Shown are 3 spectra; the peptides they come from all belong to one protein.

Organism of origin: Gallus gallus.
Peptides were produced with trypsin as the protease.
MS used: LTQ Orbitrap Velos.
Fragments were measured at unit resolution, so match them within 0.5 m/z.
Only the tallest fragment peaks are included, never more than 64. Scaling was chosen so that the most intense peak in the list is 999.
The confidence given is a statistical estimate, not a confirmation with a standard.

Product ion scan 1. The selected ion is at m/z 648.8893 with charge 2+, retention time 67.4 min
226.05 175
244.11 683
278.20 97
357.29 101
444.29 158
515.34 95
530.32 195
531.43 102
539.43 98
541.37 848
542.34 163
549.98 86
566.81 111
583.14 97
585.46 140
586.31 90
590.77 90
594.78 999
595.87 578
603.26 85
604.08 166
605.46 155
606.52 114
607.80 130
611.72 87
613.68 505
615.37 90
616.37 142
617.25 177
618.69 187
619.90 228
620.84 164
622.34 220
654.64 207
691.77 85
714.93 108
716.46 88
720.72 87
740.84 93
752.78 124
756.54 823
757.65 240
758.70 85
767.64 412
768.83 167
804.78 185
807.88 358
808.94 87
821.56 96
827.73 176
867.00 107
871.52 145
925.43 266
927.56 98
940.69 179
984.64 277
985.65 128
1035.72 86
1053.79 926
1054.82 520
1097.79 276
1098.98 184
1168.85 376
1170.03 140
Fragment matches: 244.11 is y2+ +PK, 357.29 is y3+ +L, 444.29 is y4+ +S, 541.37 is y5+ +P, 654.64 is y6+ +I, 767.64 is y7+ +I, 927.56 is y8+ +C[+57.0215], 984.64 is y9+ +G, 1097.79 is y10+ +L, 1168.85 is y11+ +A, 530.32 is b5+, 756.54 is b7+ +II, 940.69 is b9+ +PS, 1053.79 is b10+ +L, 1035.72 is b10-H2O+, 542.34 is y5+ M+1, 757.65 is b7+ M+1, 768.83 is y7+ M+1, 985.65 is y9+ M+1, 1054.82 is b10+ M+1, 1098.98 is y10+ M+1, 1170.03 is y11+ M+1
Proposed peptide: KALGC[+57.0215]IIPSLPK
Chance of being right: 99%

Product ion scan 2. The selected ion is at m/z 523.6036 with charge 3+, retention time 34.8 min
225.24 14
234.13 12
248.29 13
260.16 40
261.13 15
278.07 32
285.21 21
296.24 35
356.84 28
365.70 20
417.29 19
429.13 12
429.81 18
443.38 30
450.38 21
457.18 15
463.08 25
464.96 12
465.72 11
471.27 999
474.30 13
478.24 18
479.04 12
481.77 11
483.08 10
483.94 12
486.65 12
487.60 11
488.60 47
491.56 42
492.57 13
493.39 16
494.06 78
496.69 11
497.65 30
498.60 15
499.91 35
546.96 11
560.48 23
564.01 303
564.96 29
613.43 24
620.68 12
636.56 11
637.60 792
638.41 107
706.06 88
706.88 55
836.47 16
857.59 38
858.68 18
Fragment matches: 450.38 is y4+, 613.43 is y5+ +Y, 857.59 is y7+ +PF, 564.01 is y9++ +IR, 637.60 is y10++ +F, 706.06 is y11++ +H, 471.27 is y11+++, 296.24 is b3+ +ASH, 443.38 is b4+ +F, 356.84 is b6++ +IR, 560.48 is b9++ +PFY, 858.68 is y7+ M+1
Proposed peptide: ASHFIRPFYSTSR
Chance of being right: 99%

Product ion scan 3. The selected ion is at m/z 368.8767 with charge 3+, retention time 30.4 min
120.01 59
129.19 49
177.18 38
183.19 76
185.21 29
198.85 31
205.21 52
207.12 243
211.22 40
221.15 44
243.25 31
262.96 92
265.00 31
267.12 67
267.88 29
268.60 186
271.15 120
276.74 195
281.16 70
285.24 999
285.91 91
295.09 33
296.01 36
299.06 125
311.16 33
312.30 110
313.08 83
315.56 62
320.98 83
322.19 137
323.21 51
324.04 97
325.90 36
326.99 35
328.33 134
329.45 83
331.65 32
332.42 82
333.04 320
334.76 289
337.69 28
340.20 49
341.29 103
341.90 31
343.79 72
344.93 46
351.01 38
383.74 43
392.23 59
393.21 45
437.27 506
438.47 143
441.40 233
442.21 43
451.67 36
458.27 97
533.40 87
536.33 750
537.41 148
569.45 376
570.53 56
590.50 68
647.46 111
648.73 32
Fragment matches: 322.19 is y2+ +FR, 437.27 is y3+ +D, 536.33 is y4+ +V, 268.60 is y4++, 333.04 is y5++ +Q, 328.33 is b3+ +KQA, 441.40 is b4+ +I, 569.45 is b5+ +Q, 285.24 is b5++, 334.76 is b6++ +V, 442.21 is b4+ M+1, 537.41 is y4+ M+1, 570.53 is b5+ M+1
Proposed peptide: KQAIQVDFR
Chance of being right: 99%

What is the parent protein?
Alpha-2-macroglobulin like 1 (A2ML1, A0A8V0ZQ48).

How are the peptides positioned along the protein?
ASHFIRPFYSTSR (15-27), KQAIQVDFR (44-52), KALGCIIPSLPK (694-705).

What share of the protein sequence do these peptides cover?
They account for 34 of the protein's 1028 residues (3%).